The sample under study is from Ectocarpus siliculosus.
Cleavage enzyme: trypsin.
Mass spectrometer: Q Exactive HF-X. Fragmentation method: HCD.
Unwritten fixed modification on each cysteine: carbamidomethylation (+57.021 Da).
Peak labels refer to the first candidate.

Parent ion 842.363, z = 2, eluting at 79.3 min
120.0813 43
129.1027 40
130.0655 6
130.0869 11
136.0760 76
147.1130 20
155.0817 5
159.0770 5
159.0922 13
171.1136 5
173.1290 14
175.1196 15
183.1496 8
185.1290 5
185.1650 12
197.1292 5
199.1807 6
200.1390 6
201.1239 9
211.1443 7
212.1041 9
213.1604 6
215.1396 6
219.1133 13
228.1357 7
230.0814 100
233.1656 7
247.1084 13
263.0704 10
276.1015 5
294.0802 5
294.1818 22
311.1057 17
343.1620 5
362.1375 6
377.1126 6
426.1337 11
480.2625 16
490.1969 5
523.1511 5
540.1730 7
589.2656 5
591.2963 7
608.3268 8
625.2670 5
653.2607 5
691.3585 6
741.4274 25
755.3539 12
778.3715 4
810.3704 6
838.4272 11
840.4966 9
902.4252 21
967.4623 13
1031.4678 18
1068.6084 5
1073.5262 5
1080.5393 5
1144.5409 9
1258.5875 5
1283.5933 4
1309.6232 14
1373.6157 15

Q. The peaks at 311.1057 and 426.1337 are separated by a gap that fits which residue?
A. The distance between the peaks is 115.0280, which fits the residue mass of aspartate (D), 115.0269.

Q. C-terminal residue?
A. That is lysine (K).

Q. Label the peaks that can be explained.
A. [(120.0813, "imm. F"), (129.1027, "y1-H2O"), (130.0869, "y1-NH3"), (136.0760, "imm. Y"), (147.1130, "y1"), (159.0922, "imm. W"), (200.1390, "internal-NL-CO"), (228.1357, "internal-NL"), (247.1084, "b2-CH4SO"), (263.0704, "internal-M(ox)D"), (276.1015, "internal-M(ox)Q"), (294.1818, "y2"), (311.1057, "b2"), (343.1620, "internal-DNL"), (362.1375, "b3-CH4SO"), (377.1126, "internal-M(ox)DN"), (426.1337, "b3"), (480.2625, "y3"), (490.1969, "internal-M(ox)DNL"), (523.1511, "b4-NH3"), (540.1730, "b4"), (589.2656, "b5-CH4SO"), (591.2963, "y4-NH3"), (608.3268, "y4"), (625.2670, "a5"), (653.2607, "b5"), (691.3585, "y5-CH4SO"), (755.3539, "y5"), (810.3704, "p-CH4SO++"), (838.4272, "y6-CH4SO"), (902.4252, "y6"), (967.4623, "y7-CH4SO"), (1031.4678, "y7"), (1144.5409, "y8"), (1258.5875, "y9"), (1309.6232, "y10-CH4SO"), (1373.6157, "y10")]

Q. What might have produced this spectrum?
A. YM(ox)DNLEFM(ox)QWFK (prob. 0.99)